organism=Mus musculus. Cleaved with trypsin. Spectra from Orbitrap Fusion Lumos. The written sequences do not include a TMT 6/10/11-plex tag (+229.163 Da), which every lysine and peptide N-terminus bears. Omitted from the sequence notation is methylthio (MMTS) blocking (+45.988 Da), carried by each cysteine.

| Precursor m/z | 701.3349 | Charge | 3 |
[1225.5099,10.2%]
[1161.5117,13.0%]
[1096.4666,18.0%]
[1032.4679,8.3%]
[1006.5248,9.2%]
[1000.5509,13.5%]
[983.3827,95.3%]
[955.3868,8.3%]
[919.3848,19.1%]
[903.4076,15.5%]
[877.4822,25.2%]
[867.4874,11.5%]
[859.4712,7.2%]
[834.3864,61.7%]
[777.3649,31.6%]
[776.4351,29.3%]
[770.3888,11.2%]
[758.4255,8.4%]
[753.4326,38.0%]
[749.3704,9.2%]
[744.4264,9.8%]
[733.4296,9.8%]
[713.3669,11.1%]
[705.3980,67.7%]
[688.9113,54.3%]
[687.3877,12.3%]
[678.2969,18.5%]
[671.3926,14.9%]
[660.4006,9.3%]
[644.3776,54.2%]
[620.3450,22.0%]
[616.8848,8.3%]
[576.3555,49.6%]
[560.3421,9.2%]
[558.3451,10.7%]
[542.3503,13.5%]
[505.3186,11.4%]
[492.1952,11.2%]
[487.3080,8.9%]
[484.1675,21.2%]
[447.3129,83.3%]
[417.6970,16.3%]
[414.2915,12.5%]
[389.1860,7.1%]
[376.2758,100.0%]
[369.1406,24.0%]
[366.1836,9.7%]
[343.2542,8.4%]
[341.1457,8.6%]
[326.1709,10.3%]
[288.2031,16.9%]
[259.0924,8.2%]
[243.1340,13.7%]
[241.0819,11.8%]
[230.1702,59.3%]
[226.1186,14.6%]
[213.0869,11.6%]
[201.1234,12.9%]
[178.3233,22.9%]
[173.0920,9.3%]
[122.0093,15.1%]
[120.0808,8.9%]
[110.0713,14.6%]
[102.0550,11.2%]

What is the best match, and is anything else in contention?
#1 M[Oxidation]EDGVGCLETAEEAK | 99%

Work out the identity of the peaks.
mz,ion
376.2758,y_1
447.3129,y_2
576.3555,y_3
705.3980,y_4
776.4351,y_5
877.4822,y_6
1006.5248,y_7
678.2969,b_4
777.3649,b_5
834.3864,b_6
983.3827,b_7
1096.4666,b_8
1225.5099,b_9
558.3451,y_3-H2O
687.3877,y_4-H2O
758.4255,y_5-H2O
859.4712,y_6-H2O
713.3669,b_5-CH4SO
770.3888,b_6-CH4SO
919.3848,b_7-CH4SO
1032.4679,b_8-CH4SO
1161.5117,b_9-CH4SO
749.3704,a_5
955.3868,a_7
173.0920,int TA
241.0819,int EE-H2O
243.1340,int LE
259.0924,int EE
102.0550,Imm-E
230.1702,cleaved tag

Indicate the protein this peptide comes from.
Myosin-9 (Myh9, Q8VDD5), residues 1373 to 1387.

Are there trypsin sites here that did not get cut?
No.

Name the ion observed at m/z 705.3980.
The signal at m/z 705.3980 is annotated y_4: the last 4 residues (EEAK), charge 1+.